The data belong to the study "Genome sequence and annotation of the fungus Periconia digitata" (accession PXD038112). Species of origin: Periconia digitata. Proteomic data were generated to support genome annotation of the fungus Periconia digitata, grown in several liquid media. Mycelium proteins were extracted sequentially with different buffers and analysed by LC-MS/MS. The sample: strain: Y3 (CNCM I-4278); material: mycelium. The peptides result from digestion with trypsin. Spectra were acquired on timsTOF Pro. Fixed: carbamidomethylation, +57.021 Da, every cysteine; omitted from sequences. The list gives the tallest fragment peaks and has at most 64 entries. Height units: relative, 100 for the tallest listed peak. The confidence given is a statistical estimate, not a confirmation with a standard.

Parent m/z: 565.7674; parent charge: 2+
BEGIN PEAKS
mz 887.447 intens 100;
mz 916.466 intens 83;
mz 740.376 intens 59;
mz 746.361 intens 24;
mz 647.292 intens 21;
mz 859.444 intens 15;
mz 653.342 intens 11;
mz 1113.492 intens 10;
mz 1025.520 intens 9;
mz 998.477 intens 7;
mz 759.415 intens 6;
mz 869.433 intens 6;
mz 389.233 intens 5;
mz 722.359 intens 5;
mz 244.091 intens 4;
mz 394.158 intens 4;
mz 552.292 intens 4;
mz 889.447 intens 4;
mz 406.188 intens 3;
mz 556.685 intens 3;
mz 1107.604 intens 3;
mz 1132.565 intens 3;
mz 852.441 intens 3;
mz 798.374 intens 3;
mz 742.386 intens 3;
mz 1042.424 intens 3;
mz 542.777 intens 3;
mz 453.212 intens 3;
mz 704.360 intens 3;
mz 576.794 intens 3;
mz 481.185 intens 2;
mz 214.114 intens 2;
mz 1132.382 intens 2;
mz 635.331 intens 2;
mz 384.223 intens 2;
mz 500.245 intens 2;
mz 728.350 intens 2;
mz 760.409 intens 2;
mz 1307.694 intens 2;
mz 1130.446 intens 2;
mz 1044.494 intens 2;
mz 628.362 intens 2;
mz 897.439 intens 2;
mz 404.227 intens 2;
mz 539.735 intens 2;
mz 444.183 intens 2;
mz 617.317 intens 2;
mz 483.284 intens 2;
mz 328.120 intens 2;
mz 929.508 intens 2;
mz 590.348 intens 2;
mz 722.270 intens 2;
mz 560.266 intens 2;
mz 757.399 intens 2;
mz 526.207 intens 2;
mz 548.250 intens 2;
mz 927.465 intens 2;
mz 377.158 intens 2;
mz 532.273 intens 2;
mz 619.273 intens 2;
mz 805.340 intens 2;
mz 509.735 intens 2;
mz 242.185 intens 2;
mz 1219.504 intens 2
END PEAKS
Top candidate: DQFSTYELK
Confidence: confident
Other possibilities: none in contention
PTMs: none | Precursor mass error: -7.9 ppm | Share of listed intensity explained: 44% | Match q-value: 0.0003 | Neutral mass: 1129.520 Da | Residues the ladder does not order: D1-Q2, E7-K9
What each peak is:
389.233 → y3
552.292 → y4
653.342 → y5
740.376 → y6
887.447 → y7
244.091 → b2
242.185 → y2-H2O
635.331 → y5-H2O
722.359 → y6-H2O
869.433 → y7-H2O
998.477 → y8-NH3
394.158 → int(TYE)
481.185 → int(STYE)